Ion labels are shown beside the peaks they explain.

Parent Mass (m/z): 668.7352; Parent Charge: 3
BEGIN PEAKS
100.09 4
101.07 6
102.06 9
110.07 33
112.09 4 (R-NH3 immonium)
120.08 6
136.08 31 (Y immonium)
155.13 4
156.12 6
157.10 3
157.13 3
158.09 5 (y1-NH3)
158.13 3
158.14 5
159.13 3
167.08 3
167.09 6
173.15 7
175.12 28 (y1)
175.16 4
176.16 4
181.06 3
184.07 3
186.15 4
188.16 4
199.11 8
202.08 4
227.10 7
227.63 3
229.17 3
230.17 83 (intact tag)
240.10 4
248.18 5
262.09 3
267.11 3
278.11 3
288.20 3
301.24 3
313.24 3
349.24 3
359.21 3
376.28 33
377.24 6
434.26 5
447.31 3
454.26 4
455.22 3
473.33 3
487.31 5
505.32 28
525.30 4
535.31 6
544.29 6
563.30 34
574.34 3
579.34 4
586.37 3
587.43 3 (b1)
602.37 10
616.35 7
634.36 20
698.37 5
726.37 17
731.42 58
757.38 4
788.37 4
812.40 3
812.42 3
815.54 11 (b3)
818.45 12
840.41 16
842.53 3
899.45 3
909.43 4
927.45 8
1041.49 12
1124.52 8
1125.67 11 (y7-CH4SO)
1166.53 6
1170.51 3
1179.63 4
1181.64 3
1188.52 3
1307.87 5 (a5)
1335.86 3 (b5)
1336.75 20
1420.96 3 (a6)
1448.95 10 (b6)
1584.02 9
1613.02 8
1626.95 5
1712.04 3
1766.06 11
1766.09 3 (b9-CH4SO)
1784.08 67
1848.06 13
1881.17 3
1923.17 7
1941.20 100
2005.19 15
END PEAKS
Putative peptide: [+229.1629]-K[+229.1629]IDK[+229.1629]YLYAM[+15.9949]R
Estimated confidence: 90%
Mods: a TMT 6/10/11-plex tag on the N-terminus, a TMT 6/10/11-plex tag on K1, a TMT 6/10/11-plex tag on K4 and oxidation on M9
Calculated mass: 2003.1846 Da
Matched intensity: 20%
Cleavages seen: 5 of 9
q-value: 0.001
Protein match: Hexokinase-1 (HK1, P19367)
Residues whose order the peaks leave open: I2-D3, K4-Y5, Y7-M9

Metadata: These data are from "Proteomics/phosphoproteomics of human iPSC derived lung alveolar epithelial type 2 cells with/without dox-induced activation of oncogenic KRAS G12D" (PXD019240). Source species: Homo sapiens. The sample: strain: iPSC line with NKX2-1 GFP and SFTPC tdTomato reporters; material: iPSC-derived alveolar epithelial type 2 cells; genotype: doxycycline-inducible KRAS G12D in AAVS1; extract: whole proteome; tmt mix: doxycycline vs vehicle. Protease used: trypsin. Mass spectrometer used: Q Exactive HF-X. Note that fragments of known charge are reported as if singly charged.